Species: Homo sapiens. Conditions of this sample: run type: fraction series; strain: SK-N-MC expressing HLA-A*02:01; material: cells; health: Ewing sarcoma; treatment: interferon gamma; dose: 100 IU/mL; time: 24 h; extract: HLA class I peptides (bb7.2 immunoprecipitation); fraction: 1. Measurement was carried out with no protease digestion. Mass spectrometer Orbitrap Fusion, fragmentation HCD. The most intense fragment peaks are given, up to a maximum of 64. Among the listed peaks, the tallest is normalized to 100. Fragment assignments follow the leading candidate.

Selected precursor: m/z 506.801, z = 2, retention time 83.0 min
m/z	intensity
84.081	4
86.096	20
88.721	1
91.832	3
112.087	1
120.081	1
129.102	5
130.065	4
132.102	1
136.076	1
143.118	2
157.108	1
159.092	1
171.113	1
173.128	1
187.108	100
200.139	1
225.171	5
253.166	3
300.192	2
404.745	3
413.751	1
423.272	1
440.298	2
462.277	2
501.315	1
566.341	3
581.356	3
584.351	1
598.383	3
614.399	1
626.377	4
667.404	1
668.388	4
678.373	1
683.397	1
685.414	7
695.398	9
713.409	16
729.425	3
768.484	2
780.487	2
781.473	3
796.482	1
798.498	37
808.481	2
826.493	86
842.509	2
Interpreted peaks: {"86.096": "imm. L/I", "112.087": "imm. R-NH3", "159.092": "imm. W", "187.108": "y2", "253.166": "b2-NH3", "300.192": "y3", "404.745": "b7-H2O^2+", "413.751": "b7^2+", "423.272": "b4-NH3", "440.298": "b4", "462.277": "b8^2+", "598.383": "a5", "626.377": "b5", "685.414": "a6", "695.398": "b6-H2O", "713.409": "b6", "798.498": "a7", "808.481": "b7-H2O", "826.493": "b7"}
Candidate: RLLGWSLPA
Estimated confidence: 0.99
Mods: none | Calculated mass: 1011.5866 Da | Matched intensity: 83% | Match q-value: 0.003 | Organism: Homo sapiens | Stretches of unproven order: R1-G4
Another precursor seems to contribute: GIIDINVRL (2+, m/z 506.81): y1 132.102, b2 171.113, y4 501.315, y5 614.399, y6 729.425, y7 842.509